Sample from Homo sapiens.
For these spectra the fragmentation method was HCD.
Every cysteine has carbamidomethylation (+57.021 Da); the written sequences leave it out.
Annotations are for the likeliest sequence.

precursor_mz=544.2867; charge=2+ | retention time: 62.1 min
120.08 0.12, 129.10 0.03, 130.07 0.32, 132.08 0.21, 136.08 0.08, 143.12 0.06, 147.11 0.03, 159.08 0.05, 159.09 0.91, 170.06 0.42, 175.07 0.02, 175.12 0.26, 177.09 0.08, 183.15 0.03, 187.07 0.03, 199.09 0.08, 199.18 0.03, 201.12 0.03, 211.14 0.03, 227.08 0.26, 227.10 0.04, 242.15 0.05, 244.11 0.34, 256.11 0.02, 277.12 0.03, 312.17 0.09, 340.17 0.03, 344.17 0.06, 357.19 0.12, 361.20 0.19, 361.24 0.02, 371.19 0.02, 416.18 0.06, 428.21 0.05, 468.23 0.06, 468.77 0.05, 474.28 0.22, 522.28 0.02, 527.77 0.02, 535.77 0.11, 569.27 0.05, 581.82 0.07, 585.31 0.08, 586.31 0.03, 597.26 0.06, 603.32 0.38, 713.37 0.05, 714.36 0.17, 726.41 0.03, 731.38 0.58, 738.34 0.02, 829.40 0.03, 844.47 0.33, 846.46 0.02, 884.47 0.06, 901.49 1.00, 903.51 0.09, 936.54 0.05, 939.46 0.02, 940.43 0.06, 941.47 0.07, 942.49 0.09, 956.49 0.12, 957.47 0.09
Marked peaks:
y1+ +R	175.12
y2+ +W	361.20
y3+ +L	474.28
y4+ +E	603.32
y5+ +Q	731.38
y6+ +L	844.47
y7+ +G	901.49
b2+ +WG	244.11
b3+ +L	357.19
y2-NH3+	344.17
y4-H2O+	585.31
y5-H2O+	713.37
y5-NH3+	714.36
b4-NH3+	468.23
b5-NH3+	597.26
p-NH3++	535.77
int LQ	242.15
int LQE	371.19
int GLQE	428.21
imm(W)	159.09
Suggested sequence: WGLQELWR
Estimated confidence: 99%
Chemical formula: C52H74N14O12 | Precursor mass error: -2.0 ppm | Protein match: Solute carrier family 22 member 12 (SLC22A12, Q96S37) | Residues: 294-301 | Organism: Homo sapiens